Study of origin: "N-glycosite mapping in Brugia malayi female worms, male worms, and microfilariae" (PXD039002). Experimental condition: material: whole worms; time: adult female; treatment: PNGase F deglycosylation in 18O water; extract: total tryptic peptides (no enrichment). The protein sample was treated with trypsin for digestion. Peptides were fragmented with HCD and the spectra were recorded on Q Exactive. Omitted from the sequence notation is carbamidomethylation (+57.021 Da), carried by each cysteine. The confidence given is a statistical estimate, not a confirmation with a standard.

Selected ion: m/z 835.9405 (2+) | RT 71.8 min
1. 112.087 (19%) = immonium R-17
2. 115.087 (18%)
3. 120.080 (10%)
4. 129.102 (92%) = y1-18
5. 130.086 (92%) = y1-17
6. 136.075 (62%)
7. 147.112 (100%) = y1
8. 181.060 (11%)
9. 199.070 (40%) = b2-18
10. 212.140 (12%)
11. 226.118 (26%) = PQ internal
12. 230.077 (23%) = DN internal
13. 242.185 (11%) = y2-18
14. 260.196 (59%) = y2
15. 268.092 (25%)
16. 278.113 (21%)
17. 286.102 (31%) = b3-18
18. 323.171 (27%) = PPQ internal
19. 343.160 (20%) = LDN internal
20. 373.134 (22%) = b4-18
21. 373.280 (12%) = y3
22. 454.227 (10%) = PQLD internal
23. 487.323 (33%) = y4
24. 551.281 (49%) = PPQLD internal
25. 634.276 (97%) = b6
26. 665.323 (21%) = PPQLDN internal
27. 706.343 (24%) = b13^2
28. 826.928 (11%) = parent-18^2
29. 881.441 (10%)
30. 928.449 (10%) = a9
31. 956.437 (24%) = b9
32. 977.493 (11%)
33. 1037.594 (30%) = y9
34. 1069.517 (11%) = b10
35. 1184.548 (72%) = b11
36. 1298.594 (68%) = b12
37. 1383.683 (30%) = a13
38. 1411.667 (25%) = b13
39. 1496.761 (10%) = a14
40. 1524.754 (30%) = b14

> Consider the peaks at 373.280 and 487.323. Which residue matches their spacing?
The separation is 114.043, consistent with asparagine (N) at residue mass 114.043.

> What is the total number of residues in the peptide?
Its length is 15 residues.

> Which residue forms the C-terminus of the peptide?
K, that is, lysine.

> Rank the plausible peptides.
  [Acetyl]-SSSSSRPPQLDNLLK (0.99)

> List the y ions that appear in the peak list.
y1, y2, y3, y4 and y9.

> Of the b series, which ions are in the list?
b6, b9, b10, b11, b12, b13 and b14.

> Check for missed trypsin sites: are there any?
Missed cleavages: none.

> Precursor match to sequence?
Referenced to the computed m/z of 835.9390, the error is +1.8 ppm.